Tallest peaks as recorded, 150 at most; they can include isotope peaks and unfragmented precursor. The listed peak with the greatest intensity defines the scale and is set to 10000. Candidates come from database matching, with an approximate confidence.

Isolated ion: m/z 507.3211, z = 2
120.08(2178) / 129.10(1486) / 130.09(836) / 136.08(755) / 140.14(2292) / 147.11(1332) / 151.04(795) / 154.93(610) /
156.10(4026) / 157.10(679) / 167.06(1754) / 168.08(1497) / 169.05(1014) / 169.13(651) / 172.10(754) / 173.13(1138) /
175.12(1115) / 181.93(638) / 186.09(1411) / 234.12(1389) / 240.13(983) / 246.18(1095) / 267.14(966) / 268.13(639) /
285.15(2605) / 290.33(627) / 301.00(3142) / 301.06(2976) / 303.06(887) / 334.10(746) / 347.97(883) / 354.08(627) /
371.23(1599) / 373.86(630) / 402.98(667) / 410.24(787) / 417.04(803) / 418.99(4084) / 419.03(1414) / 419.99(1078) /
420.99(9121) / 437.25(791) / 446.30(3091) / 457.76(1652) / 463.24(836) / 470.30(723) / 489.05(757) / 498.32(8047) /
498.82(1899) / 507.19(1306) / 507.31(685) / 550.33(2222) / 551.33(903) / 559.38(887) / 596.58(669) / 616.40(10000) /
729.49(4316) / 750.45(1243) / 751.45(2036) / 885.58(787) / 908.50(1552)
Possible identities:
1) QGVLGIK(lac)VK | 90%
Elemental formula: C46H84N12O13
Error: -0.4 ppm
Cleavages seen: 8 of 8
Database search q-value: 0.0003
Precursor neutral mass: 1012.628 Da
Order not shown by the fragments: none
Fragment matches:
* 147.11 = y1
* 246.18 = y2
* 446.30 = y3
* 559.38 = y4
* 616.40 = y5
* 729.49 = y6
* 885.58 = y8
* 186.09 = b2
* 285.15 = b3
* 129.10 = y1-H2O
* 130.09 = y1-NH3
* 168.08 = b2-H2O
* 267.14 = b3-H2O
* 268.13 = b3-NH3
* 437.25 = b5-H2O
* 550.33 = b6-H2O
* 750.45 = b7-H2O
* 498.32 = precursor-H2O^2+
* 371.23 = int GIK(lac)
* 470.30 = int GIK(lac)V
* 498.82 = precursor-H2O^2+ 13C
* 551.33 = b6-H2O 13C

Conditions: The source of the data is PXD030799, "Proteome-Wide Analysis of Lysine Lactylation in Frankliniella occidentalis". The biological source of the sample is Frankliniella sp. BIOUG14947-G11. Whole thrips ground in liquid nitrogen, urea lysis, TCA precipitation, trypsin digestion, anti-L-lactyllysine antibody immunoaffinity enrichment; nanoLC reversed-phase C18, 60 min gradient, Orbitrap data-dependent MS/MS (HCD). The sample: material: whole insect; extract: anti-lactyllysine immunoaffinity enrichment. Protease: trypsin. Note that the data were acquired on Q Exactive HF with HCD fragmentation.